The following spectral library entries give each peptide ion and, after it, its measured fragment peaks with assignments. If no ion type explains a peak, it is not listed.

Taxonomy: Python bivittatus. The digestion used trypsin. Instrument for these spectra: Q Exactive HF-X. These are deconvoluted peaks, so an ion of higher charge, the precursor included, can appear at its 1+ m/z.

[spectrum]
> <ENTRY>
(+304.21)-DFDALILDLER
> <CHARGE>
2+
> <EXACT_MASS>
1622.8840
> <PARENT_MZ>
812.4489
120.081|8 = F immonium
175.119|20 = y1
305.214|4 = cleaved tag
400.219|2 = y3-NH3
417.246|31 = y3
420.241|9 = b1
567.311|2 = b2
682.337|10 = b3
741.422|4 = y6-NH3
753.374|9 = b4
866.458|16 = b5
942.562|28 = y8
979.543|10 = b6
1057.588|2 = y9
1204.657|19 = y10
1207.652|9 = b8
1623.890|100 = p
Reliability: 99%